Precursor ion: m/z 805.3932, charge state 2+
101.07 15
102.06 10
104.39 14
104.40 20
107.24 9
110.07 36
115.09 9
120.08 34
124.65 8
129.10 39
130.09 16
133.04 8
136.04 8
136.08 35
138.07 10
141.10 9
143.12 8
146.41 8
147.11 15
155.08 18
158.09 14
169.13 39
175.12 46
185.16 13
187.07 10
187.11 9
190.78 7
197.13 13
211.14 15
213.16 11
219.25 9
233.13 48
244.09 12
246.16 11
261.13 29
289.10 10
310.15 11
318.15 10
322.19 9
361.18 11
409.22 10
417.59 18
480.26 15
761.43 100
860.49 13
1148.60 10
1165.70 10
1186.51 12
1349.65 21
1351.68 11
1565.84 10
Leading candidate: M[+15.9949]LGGSC[+57.0215]QVPLAAYAR
Est. probability: 0.99
Modifications: oxidation on M1 and carbamidomethylation on C6
Formula: C68H112N20O21S2
Theoretical neutral mass: 1608.7752 Da
Bond coverage: 9 of 14
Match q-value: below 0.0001
Organism: Bordetella bronchiseptica
Measured neutral mass: 1608.772 Da
Fragment annotation:
- 101.07: imm. Q
- 133.04: imm. C(cam)
- 136.08: imm. Y
- 158.09: y1-NH3+
- 175.12: y1+
- 197.13: b2-CH4SO+
- 211.14: PL internal
- 233.13: a2+
- 246.16: y2+
- 261.13: b2+
- 289.10: C[+57.0215]Q internal
- 318.15: b3+
- 409.22: y3+
- 480.26: y4+
- 761.43: y7+
- 860.49: y8+
- 1148.60: y10+
- 1349.65: y13+

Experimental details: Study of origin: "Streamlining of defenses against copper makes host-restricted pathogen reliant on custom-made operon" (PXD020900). Sample organism: Bordetella bronchiseptica. Conditions of this sample: material: cells; medium: Stainer-Scholte medium. For digestion, trypsin was used. Instrument | Q Exactive.